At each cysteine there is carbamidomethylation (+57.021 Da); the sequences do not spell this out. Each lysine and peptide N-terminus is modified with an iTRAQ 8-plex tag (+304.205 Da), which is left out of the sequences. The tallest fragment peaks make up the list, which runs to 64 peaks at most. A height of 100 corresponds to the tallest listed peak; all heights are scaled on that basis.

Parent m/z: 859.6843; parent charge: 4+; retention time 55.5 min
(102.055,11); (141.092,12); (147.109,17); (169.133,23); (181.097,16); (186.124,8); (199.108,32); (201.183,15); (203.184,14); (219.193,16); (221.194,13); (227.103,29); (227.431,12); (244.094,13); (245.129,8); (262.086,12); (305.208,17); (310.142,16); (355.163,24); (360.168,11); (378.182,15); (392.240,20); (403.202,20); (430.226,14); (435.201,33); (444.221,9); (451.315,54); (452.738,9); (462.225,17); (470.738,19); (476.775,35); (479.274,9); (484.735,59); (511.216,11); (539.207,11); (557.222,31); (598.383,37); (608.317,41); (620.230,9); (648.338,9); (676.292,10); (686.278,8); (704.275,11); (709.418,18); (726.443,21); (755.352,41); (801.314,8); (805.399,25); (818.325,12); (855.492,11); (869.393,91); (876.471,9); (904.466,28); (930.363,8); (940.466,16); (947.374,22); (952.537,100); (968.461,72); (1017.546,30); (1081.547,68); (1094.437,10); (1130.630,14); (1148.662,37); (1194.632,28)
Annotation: 952.537 y5+ | 869.393 b5+ | 968.461 b6+ | 1081.547 b7+ | 451.315 y1+ | 755.352 b4+ | 608.317 b3+ | 1148.662 y7+ | 598.383 y2+ | 476.775 y5++ | 199.108 internal PT | 557.222 internal PTEGGD | 1017.546 b7-CH4SO+ | 227.103 internal PE | 904.466 b6-CH4SO+ | 1194.632 b8+ | 805.399 b5-CH4SO+ | 726.443 y3+ | 392.240 b1+ | 709.418 y3-NH3+ | 940.466 a6+ | 181.097 internal PT-H2O | 1130.630 b8-CH4SO+ | 244.094 internal NE | 262.086 internal M[Oxidation]N | 102.055 E immonium | 855.492 y4+ | 479.274 b2+ | 245.129 internal FP
Peptide: SSEM[Oxidation]NVLIPTEGGDFNEFPVPEQFK (confidence 99%)
Modifications: oxidation on M4 | Elemental formula: C140[13C]14H235N35[15N]2O49S | Neutral mass: 3434.708 Da | Order not fixed by the main ion series: P9-F18, P19-V20

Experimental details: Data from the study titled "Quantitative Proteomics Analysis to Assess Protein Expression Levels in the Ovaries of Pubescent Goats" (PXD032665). Sampled organism(s): Capra hircus. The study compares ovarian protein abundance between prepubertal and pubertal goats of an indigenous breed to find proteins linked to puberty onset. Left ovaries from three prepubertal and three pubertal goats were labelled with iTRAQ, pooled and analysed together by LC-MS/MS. Sample conditions: strain: Anhui white goat; material: ovary; itraq mix: prepubertal and pubertal ovaries. enzyme=trypsin. Mass spectrometer: Q Exactive HF.